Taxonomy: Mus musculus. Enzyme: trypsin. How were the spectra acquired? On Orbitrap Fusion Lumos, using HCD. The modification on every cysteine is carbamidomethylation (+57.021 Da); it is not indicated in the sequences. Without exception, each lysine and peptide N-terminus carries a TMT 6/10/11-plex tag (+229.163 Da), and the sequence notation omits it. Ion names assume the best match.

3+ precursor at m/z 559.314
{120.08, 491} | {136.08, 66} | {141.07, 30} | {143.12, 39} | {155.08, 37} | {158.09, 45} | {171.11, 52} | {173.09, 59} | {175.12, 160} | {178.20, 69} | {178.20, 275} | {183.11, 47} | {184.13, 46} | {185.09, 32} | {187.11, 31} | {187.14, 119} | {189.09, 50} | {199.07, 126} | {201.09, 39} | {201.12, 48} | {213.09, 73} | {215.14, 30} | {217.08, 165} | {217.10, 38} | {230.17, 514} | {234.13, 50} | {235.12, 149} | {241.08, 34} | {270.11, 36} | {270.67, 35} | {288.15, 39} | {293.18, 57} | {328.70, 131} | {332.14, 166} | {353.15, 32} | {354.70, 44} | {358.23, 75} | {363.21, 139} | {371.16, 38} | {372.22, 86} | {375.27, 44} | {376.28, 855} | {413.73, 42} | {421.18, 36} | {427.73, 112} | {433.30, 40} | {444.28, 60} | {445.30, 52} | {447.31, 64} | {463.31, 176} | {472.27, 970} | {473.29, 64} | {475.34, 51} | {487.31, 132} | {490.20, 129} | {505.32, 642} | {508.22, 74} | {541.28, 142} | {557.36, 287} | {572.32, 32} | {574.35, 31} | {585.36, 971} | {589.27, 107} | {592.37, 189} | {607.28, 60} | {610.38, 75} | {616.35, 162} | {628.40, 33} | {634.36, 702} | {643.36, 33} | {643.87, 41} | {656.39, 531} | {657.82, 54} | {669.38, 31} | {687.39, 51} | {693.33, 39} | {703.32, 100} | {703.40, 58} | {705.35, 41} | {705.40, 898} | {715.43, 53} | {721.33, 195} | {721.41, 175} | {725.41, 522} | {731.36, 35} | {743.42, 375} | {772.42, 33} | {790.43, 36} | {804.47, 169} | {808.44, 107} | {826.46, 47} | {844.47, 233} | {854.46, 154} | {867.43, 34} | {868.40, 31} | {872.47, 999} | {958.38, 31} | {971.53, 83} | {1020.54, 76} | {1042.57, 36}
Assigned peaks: 143.12 [internal-VA-CO]; 171.11 [internal-VA]; 173.09 [internal-AE-CO]; 189.09 [internal-SE-CO]; 199.07 [internal-SE-H2O]; 201.09 [internal-AE]; 217.08 [internal-SE]; 230.17 [whole tag]; 358.23 [b2]; 376.28 [y1]; 444.28 [a3]; 472.27 [b3]; 487.31 [y2-H2O]; 505.32 [y2]; 557.36 [a4]; 585.36 [b4]; 616.35 [y3-H2O]; 628.40 [a5]; 634.36 [y3]; 656.39 [b5]; 687.39 [y4-H2O]; 705.40 [y4]; 715.43 [a6]; 725.41 [b6-H2O]; 743.42 [b6]; 804.47 [y5]; 844.47 [a7]; 854.46 [b7-H2O]; 872.47 [b7]; 971.53 [b8]; 1020.54 [y7]; 1042.57 [b9]
Suggested sequence: GANIASEVAEEK, 0.99
PTMs: only the fixed ones | Calculated monoisotopic mass: 1674.9194 Da | Backbone bonds with an ion: 10 of 11 | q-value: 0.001 | Taxon: Mus musculus | Precursor neutral mass: 1674.920 Da | Specificity: one end was not made by the enzyme | Order not fixed by the main ion series: G1-A2